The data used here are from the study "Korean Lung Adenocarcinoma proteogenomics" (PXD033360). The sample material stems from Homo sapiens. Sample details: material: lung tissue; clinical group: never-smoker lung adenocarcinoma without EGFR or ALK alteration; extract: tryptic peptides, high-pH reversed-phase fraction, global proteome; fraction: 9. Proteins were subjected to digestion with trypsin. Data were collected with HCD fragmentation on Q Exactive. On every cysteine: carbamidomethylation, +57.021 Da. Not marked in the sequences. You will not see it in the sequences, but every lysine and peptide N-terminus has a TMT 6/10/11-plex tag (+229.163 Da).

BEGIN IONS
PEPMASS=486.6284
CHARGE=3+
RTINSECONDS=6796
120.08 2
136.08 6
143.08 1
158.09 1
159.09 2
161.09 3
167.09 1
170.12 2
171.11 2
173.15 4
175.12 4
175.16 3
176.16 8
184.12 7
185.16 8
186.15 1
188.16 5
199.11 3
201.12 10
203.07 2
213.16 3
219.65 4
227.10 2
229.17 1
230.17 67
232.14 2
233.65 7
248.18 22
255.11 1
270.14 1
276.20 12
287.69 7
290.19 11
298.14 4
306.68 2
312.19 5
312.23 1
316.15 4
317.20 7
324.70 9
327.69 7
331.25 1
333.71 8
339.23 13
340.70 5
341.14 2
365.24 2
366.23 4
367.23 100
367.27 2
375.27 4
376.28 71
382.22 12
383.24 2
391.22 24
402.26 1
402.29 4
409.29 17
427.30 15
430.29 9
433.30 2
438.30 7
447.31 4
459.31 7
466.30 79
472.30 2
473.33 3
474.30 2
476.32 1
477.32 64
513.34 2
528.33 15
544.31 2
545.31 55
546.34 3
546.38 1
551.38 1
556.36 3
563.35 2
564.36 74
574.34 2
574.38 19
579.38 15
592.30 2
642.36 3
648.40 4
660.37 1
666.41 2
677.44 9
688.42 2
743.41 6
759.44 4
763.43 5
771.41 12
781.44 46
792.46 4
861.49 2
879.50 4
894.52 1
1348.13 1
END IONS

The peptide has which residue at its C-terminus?
Lysine [K].

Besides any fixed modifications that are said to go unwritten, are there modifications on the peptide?
No, none.

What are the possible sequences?
* HVLSDLSTK | 99%

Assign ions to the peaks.
b1++ at 184.12 | VL-CO internal at 185.16 | LS internal at 201.12 | SD internal at 203.07 | VL internal at 213.16 | cleaved tag at 230.17 | b2++ at 233.65 | b3++ at 290.19 | LSD-H2O internal at 298.14 | LSD internal at 316.15 | b4-H2O++ at 324.70 | b4++ at 333.71 | a1 at 339.23 | b1 at 367.23 | y1 at 376.28 | b5-H2O++ at 382.22 | b5++ at 391.22 | a2 at 438.30 | y2-H2O at 459.31 | b2 at 466.30 | y2 at 477.32 | y3-H2O at 546.34 | a3 at 551.38 | y3 at 564.36 | b3 at 579.38 | b4-H2O at 648.40 | b4 at 666.41 | y4 at 677.44 | b5-H2O at 763.43 | b5 at 781.44 | y5 at 792.46 | y6-H2O at 861.49 | y6 at 879.50 | b6 at 894.52

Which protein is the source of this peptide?
Ufm1-specific protease 2 (UFSP2, Q9NUQ7), residues 37 to 45.